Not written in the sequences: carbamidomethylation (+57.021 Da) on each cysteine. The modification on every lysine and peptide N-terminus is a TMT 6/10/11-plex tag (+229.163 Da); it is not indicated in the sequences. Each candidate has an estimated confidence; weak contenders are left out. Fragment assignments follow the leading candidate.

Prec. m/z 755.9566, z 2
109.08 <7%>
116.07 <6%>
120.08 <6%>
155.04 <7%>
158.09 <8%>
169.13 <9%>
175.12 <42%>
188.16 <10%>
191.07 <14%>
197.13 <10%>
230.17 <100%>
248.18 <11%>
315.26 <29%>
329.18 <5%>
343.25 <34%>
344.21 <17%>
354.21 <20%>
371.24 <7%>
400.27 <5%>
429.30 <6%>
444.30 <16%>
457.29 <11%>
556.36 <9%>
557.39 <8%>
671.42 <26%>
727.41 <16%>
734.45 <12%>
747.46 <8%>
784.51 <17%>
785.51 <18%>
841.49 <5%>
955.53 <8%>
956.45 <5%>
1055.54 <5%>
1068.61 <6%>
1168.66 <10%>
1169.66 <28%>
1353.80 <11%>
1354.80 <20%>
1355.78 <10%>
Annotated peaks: 175.12 y1 | 371.24 y3 | 727.41 y7 | 1168.66 y11 | 343.25 b1 | 444.30 b2 | 557.39 b3 | 671.42 b4 | 784.51 b5 | 158.09 y1-NH3 | 354.21 y3-NH3 | 315.26 a1 | 169.13 internal-PV-CO | 197.13 internal-PV | 329.18 internal-TLN | 230.17 whole tag
First choice: ITLNLPASTPVR 0.99
Modifications: only the fixed ones; Chemical formula: C65[13C]4H120N17[15N]O19; Explained intensity: 60%; Bonds covered: 7 of 11; Source protein: Ubiquitin carboxyl-terminal hydrolase 47 (Usp47, Q8BY87); Position in protein: 60-71; Protein's organism: Mus musculus; Residues the ladder does not order: P6-T9, P10-V11

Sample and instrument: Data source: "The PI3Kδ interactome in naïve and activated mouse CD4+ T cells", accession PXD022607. Organism(s): Mus musculus. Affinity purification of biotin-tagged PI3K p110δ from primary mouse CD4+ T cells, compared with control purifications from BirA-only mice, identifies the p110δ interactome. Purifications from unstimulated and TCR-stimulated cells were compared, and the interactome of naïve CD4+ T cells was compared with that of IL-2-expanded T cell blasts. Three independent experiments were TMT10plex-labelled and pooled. The sample: material: CD4+ T cell blasts; extract: streptavidin affinity purification; mixed: p110δ-AviTag vs control pull-down, unstimulated vs TCR-stimulated. Enzymatic digestion was performed using trypsin. The peptide ions were fragmented by HCD; the mass spectrometer was Q Exactive Plus.